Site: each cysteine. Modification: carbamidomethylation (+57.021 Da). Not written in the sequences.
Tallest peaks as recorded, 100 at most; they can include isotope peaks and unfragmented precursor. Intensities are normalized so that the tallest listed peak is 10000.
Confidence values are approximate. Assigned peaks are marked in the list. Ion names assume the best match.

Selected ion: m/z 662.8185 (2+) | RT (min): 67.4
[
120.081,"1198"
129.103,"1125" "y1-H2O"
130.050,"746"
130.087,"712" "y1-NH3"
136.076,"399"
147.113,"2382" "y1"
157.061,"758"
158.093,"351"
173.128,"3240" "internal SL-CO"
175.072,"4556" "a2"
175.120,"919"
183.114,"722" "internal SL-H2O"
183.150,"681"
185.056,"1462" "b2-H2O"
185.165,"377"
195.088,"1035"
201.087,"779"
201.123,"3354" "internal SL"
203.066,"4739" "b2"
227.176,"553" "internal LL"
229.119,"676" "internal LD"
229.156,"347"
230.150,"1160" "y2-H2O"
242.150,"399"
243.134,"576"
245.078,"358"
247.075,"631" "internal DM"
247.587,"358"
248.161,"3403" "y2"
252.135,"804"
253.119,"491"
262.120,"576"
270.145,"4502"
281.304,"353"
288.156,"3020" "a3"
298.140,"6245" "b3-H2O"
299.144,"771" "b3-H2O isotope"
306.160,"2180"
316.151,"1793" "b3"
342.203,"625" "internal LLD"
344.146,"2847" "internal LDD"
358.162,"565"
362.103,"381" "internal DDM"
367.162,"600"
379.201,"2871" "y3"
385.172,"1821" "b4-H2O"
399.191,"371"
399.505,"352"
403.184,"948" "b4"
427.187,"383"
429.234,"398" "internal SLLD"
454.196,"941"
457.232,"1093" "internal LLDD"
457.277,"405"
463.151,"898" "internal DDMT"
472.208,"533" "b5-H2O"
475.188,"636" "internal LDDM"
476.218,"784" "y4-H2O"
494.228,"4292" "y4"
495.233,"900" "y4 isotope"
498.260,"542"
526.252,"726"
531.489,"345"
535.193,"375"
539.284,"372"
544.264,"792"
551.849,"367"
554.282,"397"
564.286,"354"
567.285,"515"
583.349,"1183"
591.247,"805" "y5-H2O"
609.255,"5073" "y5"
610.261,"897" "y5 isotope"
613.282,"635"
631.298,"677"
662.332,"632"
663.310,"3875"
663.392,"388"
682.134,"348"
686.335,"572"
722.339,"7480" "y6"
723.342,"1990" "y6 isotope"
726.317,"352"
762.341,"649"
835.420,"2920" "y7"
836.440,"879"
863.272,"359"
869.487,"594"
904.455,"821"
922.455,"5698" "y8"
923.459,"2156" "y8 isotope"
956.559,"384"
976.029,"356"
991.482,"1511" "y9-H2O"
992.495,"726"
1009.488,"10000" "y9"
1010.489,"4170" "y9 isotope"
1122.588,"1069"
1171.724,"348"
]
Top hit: DSLSSLLDDMTK
Match confidence: very high, 99%
PTMs: none
Calculated monoisotopic mass: 1323.6228 Da
Matched intensity: 71%
From protein: Zyxin (ZYX, Q15942)
Species: Homo sapiens

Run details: Species: Homo sapiens. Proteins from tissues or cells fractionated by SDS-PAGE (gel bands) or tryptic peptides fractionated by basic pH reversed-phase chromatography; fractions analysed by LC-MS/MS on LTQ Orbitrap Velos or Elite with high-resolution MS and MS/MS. Recorded for this sample: clinical group: histologically normal; time: adult; material: monocytes; extract: basic reversed-phase peptide fractionation; method: basic reversed-phase fractionation, LTQ Orbitrap Elite; fraction: 13. Which fragmentation method? HCD.